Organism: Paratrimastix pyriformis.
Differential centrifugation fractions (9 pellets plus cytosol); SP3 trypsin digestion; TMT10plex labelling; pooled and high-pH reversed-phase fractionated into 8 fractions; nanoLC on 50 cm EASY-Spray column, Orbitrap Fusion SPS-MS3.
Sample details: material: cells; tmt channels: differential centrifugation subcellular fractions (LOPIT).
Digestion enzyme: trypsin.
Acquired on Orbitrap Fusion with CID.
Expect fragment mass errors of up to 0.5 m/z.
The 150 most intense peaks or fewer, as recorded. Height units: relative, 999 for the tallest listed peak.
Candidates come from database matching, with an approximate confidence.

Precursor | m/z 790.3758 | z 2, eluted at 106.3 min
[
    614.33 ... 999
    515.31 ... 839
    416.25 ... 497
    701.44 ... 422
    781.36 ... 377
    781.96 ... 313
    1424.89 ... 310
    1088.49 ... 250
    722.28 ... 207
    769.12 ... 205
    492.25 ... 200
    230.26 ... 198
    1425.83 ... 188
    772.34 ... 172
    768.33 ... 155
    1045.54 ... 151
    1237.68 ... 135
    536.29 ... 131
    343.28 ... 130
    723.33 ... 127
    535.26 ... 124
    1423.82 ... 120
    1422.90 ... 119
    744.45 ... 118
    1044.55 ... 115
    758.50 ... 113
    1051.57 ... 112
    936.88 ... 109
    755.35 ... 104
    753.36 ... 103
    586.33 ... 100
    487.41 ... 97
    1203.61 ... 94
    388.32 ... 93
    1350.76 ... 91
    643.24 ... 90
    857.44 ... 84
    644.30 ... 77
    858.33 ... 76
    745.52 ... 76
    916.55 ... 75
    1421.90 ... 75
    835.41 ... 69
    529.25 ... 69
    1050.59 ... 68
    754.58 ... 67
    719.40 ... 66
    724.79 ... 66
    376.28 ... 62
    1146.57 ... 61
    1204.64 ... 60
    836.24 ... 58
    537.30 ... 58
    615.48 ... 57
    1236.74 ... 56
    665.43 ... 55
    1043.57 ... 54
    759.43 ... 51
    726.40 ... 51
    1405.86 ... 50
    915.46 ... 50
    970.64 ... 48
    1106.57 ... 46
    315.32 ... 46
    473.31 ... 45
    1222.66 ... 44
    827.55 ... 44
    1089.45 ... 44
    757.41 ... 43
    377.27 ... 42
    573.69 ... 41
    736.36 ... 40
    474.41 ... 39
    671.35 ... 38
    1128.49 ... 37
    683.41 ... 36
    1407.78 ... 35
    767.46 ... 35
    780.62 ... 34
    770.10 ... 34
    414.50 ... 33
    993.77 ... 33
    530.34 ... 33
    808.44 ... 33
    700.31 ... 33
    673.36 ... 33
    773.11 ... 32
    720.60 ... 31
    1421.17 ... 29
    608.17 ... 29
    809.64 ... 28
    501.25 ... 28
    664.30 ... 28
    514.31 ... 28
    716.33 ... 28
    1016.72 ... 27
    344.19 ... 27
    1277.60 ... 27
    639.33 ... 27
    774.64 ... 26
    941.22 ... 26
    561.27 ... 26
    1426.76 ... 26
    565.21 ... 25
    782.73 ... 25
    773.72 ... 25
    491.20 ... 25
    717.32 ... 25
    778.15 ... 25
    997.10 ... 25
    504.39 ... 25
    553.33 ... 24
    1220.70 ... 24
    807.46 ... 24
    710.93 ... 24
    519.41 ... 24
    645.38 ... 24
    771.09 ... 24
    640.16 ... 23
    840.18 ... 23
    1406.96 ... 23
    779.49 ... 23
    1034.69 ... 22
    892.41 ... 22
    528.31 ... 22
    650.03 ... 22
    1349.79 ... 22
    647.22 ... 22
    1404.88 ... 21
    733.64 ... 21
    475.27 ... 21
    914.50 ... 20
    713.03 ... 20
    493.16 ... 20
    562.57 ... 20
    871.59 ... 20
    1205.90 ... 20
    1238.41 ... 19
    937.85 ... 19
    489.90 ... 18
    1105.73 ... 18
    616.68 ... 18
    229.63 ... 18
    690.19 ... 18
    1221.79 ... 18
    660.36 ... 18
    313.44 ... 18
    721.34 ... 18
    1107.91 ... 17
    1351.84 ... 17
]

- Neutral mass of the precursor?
  Evaluating 2 × (m/z − 1.00728) gives 1578.737 Da.

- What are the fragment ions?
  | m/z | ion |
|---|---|
| 535.26 | y4 |
| 664.30 | y5 |
| 1088.49 | y8 |
| 1203.61 | y9 |
| 492.25 | b2 |
| 639.33 | b3 |
| 753.36 | b4 |
| 916.55 | b5 |
| 1045.54 | b6 |
| 1146.57 | b7 |
| 1277.60 | b8 |
| 416.25 | y3-H2O |
| 736.36 | b4-NH3 |
| 1128.49 | b7-H2O |
| 781.36 | prec-H2O 2+ |
| 493.16 | b2 M+1 |
| 1089.45 | y8 M+1 |
| 1204.64 | y9 M+1 |

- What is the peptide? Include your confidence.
  [TMT6plex]-FDFNYETMQR [0.99]

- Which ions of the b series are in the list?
  b2, b3, b4, b5, b6, b7 and b8.

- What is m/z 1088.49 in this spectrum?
  m/z 1088.49 = y8; the last 8 residues (FNYETMQR), charge 1+.

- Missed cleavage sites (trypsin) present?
  None.

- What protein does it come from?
  Ubiquitin carboxyl-terminal hydrolase 47 (PAPYR_2406, A0ABQ8UQC4), residues 624 to 633.